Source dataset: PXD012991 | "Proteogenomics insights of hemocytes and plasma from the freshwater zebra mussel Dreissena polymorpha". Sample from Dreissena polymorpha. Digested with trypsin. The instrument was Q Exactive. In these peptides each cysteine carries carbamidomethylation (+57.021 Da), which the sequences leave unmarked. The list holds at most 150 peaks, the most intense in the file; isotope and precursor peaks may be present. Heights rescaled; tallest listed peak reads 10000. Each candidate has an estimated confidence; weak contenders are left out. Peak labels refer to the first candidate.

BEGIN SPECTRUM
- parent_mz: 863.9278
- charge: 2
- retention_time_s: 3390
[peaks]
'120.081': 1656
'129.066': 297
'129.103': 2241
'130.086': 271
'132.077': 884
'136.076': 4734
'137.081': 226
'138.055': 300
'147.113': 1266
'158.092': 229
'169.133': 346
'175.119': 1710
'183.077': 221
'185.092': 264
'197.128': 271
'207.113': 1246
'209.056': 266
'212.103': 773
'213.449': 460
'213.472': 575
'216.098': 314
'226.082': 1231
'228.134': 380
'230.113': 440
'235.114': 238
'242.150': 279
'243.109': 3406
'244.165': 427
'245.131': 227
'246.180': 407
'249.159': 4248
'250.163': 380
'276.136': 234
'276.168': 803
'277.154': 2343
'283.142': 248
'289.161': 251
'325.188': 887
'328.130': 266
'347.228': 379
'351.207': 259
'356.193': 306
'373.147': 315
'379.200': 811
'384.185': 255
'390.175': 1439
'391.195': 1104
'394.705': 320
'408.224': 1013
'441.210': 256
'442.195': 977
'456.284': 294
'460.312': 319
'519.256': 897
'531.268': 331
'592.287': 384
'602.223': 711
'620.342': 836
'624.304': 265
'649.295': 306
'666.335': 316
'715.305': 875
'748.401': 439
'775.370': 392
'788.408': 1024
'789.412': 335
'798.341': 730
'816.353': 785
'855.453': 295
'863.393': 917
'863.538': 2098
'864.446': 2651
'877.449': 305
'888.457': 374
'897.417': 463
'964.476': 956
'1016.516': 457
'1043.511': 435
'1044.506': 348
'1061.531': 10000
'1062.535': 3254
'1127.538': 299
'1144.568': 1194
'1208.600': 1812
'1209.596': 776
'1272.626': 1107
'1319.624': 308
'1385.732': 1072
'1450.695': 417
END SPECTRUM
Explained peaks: 120.08: immonium F, 129.10: y1-H2O, 130.09: y1-NH3, 136.08: immonium Y, 147.11: y1, 185.09: internal PS, 228.13: internal IN, 243.11: internal NQ, 246.18: y2, 249.16: a2, 250.16: a2+i, 276.14: internal QF, 277.15: b2, 347.23: y3, 356.19: internal INQ, 390.18: internal NQF, 391.20: b3, 442.20: internal PSEQ, 460.31: y4, 519.26: b4, 531.27: y9²⁺, 602.22: internal PSEQC, 620.34: y5, 649.30: b5-NH3, 715.31: internal PSEQCI, 748.40: y6, 877.45: y7, 964.48: y8, 1043.51: y9-H2O, 1044.51: y9-H2O+i, 1061.53: y9, 1062.54: y9+i, 1208.60: y10, 1209.60: y10+i, 1319.62: y11-NH3, 1450.70: y12
Possible identities:
1. YINQFPSEQCITVK, high, 99%
Formula: C77H119N19O24S; Precursor mass error: +0.8 ppm; Intensity explained: 61%; Cleavages seen: 12 of 13; Protein: Tubulin--tyrosine ligase-like protein 12 SET-like domain-containing protein (DPMN_042612, A0A9D4CZE8); Neutral mass: 1725.841 Da